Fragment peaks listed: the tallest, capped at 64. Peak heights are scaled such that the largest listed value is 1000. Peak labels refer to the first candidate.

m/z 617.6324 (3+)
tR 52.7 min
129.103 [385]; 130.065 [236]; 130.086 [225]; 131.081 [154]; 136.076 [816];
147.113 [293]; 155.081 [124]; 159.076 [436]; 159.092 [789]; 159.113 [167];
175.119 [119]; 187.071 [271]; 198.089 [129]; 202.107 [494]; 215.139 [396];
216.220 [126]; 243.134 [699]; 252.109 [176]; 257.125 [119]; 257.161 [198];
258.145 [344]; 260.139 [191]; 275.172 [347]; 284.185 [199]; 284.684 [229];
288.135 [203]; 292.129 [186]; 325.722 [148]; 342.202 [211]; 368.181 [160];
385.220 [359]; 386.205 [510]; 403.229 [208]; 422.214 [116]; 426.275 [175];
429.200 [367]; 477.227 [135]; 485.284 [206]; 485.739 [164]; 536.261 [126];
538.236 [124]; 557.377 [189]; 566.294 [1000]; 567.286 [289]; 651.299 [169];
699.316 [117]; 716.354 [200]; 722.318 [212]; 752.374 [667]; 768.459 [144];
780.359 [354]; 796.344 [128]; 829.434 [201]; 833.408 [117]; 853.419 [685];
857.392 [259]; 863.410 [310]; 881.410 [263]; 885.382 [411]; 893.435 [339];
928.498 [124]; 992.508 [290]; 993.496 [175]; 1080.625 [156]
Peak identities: no assignments
Peptide: unassigned
Neutral mass: 1849.875 Da

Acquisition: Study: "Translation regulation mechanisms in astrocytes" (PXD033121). Derived from Mus musculus. Enzyme used for proteolysis: trypsin. Data were collected with HCD fragmentation on Q Exactive HF.